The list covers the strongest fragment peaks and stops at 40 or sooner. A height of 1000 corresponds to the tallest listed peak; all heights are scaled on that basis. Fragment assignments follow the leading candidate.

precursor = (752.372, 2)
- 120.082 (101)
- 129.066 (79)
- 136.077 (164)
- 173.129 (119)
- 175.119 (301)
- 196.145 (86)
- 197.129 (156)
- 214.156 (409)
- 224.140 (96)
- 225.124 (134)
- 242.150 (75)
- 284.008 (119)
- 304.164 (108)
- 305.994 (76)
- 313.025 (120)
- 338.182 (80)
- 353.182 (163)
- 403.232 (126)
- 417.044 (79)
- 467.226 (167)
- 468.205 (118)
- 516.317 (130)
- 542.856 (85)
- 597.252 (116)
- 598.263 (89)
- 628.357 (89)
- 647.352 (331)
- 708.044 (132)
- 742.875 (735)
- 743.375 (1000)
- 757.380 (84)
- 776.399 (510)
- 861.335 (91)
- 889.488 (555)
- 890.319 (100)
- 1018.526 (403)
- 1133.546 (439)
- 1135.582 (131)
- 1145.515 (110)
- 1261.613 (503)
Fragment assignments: 743.375: p-17(2+), 742.875: p-18(2+), 889.488: y7, 776.399: y6, 1261.613: y10, 1133.546: y9, 214.156: a2, 1018.526: y8, 647.352: y5, 175.119: y1, 467.226: b4-18, 353.182: b3-17, 225.124: b2-17, 516.317: y4, 403.232: y3, 468.205: b4-17, 597.252: b5-17, 304.164: y2, 224.140: b2-18, 242.150: b2
Candidate peptides:
* QLQDELEMLVER via the M+1 peak [likely, 80%]
* Q[Deamidated]LQDELEMLVER [unlikely, 5%]
* other [unlikely, 15%]

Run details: Source organism: Homo sapiens. The digesting enzyme was trypsin. Fragmented using HCD.